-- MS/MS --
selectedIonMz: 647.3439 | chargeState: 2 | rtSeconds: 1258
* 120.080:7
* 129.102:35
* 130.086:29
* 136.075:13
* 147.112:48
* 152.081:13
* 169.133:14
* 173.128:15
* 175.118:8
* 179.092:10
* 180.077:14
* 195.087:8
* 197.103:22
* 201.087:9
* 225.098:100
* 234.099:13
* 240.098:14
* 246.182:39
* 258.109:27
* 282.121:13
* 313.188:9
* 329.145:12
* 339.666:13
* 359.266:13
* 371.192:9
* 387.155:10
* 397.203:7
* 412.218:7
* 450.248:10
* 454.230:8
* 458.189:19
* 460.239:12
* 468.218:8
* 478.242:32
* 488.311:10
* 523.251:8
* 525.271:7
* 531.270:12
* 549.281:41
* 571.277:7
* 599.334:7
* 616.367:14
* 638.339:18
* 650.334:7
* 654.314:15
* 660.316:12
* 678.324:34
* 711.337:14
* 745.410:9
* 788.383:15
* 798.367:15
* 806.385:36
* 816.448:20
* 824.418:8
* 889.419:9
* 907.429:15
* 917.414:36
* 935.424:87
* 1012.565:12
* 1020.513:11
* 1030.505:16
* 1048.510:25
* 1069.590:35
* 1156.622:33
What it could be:
  HSGPVAEQEIVK 99%
Mods: none; Monoisotopic mass: 1292.6725 Da; Intensity explained: 82%; Bonds covered: 10 of 11; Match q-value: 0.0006; Organism: Mus musculus; Observed mass: 1292.673 Da; Termini: one end was not made by the enzyme
Interpreted peaks:
| m/z | ion |
|---|---|
| 129.102 | y1-H2O |
| 130.086 | y1-NH3 |
| 147.112 | y1 |
| 197.103 | a2 |
| 201.087 | int(AE) |
| 225.098 | b2 |
| 240.098 | int(EQ-H2O) |
| 246.182 | y2 |
| 258.109 | int(EQ) |
| 282.121 | b3 |
| 329.145 | int(AEQ) |
| 339.666 | b7 2+ |
| 359.266 | y3 |
| 371.192 | int(QEI) |
| 387.155 | int(EQE) |
| 450.248 | a5 |
| 458.189 | int(AEQE) |
| 460.239 | b5-H2O |
| 468.218 | b9 2+ |
| 478.242 | b5 |
| 488.311 | y4 |
| 525.271 | int(PVAEQ) |
| 531.270 | b6-H2O |
| 549.281 | b6 |
| 599.334 | y5-NH3 |
| 616.367 | y5 |
| 638.339 | precursor-H2O 2+ |
| 654.314 | int(PVAEQE) |
| 660.316 | b7-H2O |
| 678.324 | b7 |
| 745.410 | y6 |
| 788.383 | b8-H2O |
| 806.385 | b8 |
| 816.448 | y7 |
| 907.429 | a9 |
| 917.414 | b9-H2O |
| 935.424 | b9 |
| 1012.565 | y9 |
| 1020.513 | a10 |
| 1030.505 | b10-H2O |
| 1048.510 | b10 |
| 1069.590 | y10 |
| 1156.622 | y11 |

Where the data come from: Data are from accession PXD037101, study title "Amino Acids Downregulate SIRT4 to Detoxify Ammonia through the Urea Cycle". Derived from Mus musculus. The proteins underwent trypsin digestion. The instrument was Orbitrap Fusion Lumos, and the fragmentation method was HCD.